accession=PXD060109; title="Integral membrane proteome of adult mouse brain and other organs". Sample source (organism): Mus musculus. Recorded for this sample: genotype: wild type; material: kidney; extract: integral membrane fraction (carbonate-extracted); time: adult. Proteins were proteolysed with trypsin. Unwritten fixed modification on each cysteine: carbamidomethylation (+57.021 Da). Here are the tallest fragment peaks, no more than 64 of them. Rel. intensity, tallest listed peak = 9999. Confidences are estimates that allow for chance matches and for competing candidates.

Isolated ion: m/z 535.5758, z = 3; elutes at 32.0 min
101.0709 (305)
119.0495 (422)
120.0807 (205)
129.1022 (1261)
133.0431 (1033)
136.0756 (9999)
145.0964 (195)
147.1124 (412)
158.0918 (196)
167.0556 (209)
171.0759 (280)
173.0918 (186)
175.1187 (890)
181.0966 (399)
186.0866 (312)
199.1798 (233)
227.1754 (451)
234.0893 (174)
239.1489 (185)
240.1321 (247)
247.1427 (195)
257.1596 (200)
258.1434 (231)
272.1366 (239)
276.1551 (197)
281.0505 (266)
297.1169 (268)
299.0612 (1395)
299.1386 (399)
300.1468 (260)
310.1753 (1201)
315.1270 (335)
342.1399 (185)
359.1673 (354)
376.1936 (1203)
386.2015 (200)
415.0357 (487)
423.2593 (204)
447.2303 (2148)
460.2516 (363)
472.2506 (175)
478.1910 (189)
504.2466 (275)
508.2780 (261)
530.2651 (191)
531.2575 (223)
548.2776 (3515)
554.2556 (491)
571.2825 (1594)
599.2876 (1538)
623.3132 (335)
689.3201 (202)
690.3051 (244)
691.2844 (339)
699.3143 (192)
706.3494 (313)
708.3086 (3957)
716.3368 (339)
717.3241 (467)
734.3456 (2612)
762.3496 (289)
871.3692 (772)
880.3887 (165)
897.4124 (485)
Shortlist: {"KQEGQYYCTASNR": "99%"}
Modifications: only the fixed ones
Elemental formula: C66H101N21O24S
Source protein: Platelet endothelial cell adhesion molecule (Pecam1, Q08481)
Precursor neutral mass: 1603.706 Da
Stretches of unproven order: K1-Q2, G4-Q5, S11-N12
Ions assigned:
175.1187 → y1
376.1936 → y3
447.2303 → y4
548.2776 → y5
708.3086 → y6
871.3692 → y7
257.1596 → b2
386.2015 → b3
571.2825 → b5
734.3456 → b6
897.4124 → b7
158.0918 → y1-NH3
272.1366 → y2-NH3
359.1673 → y3-NH3
530.2651 → y5-H2O
691.2844 → y6-NH3
239.1489 → b2-H2O
240.1321 → b2-NH3
120.0807 → b2-H2O++
554.2556 → b5-NH3
716.3368 → b6-H2O
717.3241 → b6-NH3
880.3887 → b7-NH3
706.3494 → a6
145.0964 → internal TA-CO
173.0918 → internal TA
186.0866 → internal GQ
297.1169 → internal QEG-H2O
315.1270 → internal QEG
478.1910 → internal EGQY
101.0709 → Q immonium
133.0431 → C(cam) immonium
136.0756 → Y immonium